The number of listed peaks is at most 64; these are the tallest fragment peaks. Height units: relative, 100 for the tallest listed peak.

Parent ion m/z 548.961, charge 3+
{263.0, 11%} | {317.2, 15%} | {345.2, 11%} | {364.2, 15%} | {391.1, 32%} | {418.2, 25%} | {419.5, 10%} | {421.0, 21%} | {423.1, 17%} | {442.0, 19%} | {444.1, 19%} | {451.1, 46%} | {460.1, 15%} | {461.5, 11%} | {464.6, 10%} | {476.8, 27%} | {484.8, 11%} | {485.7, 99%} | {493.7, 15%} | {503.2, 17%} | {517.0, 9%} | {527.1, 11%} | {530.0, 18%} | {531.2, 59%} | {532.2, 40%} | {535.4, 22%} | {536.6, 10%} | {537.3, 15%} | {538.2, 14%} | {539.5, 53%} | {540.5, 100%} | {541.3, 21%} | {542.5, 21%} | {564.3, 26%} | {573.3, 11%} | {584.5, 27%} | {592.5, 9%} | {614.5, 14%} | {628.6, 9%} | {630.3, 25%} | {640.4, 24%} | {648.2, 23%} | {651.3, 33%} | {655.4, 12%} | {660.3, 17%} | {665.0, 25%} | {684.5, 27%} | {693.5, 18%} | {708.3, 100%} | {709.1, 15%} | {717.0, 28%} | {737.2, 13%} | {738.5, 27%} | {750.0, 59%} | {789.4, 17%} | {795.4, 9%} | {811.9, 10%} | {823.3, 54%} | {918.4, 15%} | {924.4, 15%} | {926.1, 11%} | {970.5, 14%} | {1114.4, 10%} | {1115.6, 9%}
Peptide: IVAENLSEEEITGLK [0.99]
Formula: C71H121N17O27
Theoretical neutral mass: 1643.8618 Da
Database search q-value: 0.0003
Marked peaks: 531.2 = y5, 750.0 = b14^2, 717.0 = y13^2, 684.5 = b13-H2O^2, 418.2 = y4, 665.0 = b12^2, 640.4 = b6, 693.5 = b13^2, 660.3 = y6, 503.2 = y9^2, 789.4 = y7, 460.1 = y8^2, 317.2 = y3, 364.2 = b7^2, 918.4 = y8, 614.5 = b11^2, 527.1 = b5, 1114.4 = b10, 1115.6 = b10 13C

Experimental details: Protease: trypsin. Spectra were acquired by CID fragmentation. Fragment tolerance: 0.5 m/z.